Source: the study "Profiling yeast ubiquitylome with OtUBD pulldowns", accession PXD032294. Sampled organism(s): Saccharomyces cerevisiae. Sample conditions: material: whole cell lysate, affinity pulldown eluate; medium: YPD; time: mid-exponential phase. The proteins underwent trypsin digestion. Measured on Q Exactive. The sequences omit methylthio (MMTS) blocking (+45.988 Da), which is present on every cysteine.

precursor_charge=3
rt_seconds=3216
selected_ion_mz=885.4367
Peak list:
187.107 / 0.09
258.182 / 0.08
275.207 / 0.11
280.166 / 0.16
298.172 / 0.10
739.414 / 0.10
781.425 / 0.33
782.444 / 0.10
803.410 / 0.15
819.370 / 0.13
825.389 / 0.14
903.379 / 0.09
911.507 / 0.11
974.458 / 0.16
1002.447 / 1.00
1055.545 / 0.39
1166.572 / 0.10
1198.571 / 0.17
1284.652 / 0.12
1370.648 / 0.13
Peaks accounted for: 275.21 y2+ | 1055.55 y10+ | 1284.65 y12+ | 903.38 b8+ | 1002.45 b9+ | 1198.57 b11+ | 1370.65 b13+ | 258.18 y2-NH3+ | 1166.57 y11-NH3+ | 187.11 a2+ | 974.46 a9+
Best candidate: DVDDNRTSVPVTATQGSGHEDVVKK (confidence 0.90)
Mods: none | Bonds covered: 6 of 24 | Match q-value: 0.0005 | Protein: Uncharacterized protein YHR097C (YHR097C, P38809) | Neutral mass: 2653.288 Da